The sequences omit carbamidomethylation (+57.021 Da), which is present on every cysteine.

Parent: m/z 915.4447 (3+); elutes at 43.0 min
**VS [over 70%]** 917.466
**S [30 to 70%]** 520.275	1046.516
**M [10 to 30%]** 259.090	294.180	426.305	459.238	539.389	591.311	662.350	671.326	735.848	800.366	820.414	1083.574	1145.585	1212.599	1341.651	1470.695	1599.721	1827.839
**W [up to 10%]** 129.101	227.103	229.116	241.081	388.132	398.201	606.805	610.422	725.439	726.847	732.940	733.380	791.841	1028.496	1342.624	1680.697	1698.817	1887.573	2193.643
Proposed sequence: KLLALADDNEEEEEVEPSAAAPEFK (99%)
Modifications: none
Monoisotopic mass: 2743.3076 Da
Bonds covered: 16 of 24
Fragment ions: 129.101 [y1-H2O]; 227.103 [int(EP)]; 229.116 [int(EV)]; 241.081 [int(EE-H2O)]; 259.090 [int(EE)]; 294.180 [y2]; 388.132 [int(EEE)]; 398.201 [int(PSAAA)]; 426.305 [b4]; 459.238 [y9 2+]; 520.275 [y4]; 539.389 [b5]; 591.311 [y5]; 606.805 [b11 2+]; 610.422 [b6]; 662.350 [y6]; 671.326 [b12 2+]; 726.847 [b13-H2O 2+]; 733.380 [y7]; 735.848 [b13 2+]; 800.366 [b14 2+]; 820.414 [y8]; 917.466 [y9]; 1028.496 [y10-H2O]; 1046.516 [y10]; 1083.574 [b10]; 1145.585 [y11]; 1212.599 [b11]; 1341.651 [b12]; 1470.695 [b13]; 1599.721 [b14]; 1698.817 [b15]; 1827.839 [b16]

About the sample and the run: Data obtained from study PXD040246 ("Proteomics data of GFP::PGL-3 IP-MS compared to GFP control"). Sample: Caenorhabditis elegans. Immunoprecipitation-mass spectrometry was used to identify protein components of PGL granules in heat-stressed Caenorhabditis elegans embryos. GFP::PGL-3 was pulled down with GFP-Trap beads from extracts of embryos grown at 26 °C and compared with a GFP-only control pull-down. Sample details: material: embryos; treatment: heat stress (26 °C); extract: GFP-Trap immunoprecipitation. For digestion, trypsin was used. Peptides were fragmented with HCD and the spectra were recorded on Orbitrap Exploris 480.